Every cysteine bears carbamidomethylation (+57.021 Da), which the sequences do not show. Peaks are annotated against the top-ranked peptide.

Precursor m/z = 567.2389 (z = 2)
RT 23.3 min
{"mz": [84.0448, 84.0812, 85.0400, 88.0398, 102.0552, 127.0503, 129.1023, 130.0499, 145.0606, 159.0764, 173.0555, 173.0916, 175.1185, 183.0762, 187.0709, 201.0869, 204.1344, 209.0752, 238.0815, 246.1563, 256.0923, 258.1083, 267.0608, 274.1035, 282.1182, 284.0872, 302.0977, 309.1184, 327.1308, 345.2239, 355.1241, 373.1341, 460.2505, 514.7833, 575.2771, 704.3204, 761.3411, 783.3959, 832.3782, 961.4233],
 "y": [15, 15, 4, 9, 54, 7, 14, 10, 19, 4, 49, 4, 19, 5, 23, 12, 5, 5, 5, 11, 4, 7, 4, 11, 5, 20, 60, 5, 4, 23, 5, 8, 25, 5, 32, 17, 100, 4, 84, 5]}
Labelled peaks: 84.0448 -> imm(E-H2O); 88.0398 -> a1; 102.0552 -> imm(E); 145.0606 -> a2; 159.0764 -> GE-CO internal; 173.0555 -> b2; 173.0916 -> EA-CO internal; 175.1185 -> y1; 183.0762 -> EA-H2O internal; 187.0709 -> GE internal; 201.0869 -> EA internal; 246.1563 -> y2; 258.1083 -> GEA internal; 274.1035 -> a3; 284.0872 -> b3-H2O; 302.0977 -> b3; 345.2239 -> y3; 355.1241 -> b4-H2O; 373.1341 -> b4; 460.2505 -> y4; 575.2771 -> y5; 704.3204 -> y6; 761.3411 -> y7; 832.3782 -> y8; 961.4233 -> y9
Rank 1: DGEAGEDDVAR [0.99]
Molecular formula: C43H68N14O22
Monoisotopic mass: 1132.4633 Da
Precursor error: -0.0 ppm
Explained intensity: 87%
From protein: Ribosome-recycling factor (frr, A0A9R0NTW1)
Measured neutral mass: 1132.463 Da
Residues the ladder does not order: D1-G2

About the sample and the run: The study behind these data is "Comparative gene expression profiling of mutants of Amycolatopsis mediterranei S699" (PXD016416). Species of origin: Amycolatopsis mediterranei S699. Recorded for this sample: material: cells. For digestion, trypsin was used. The instrument was Q Exactive.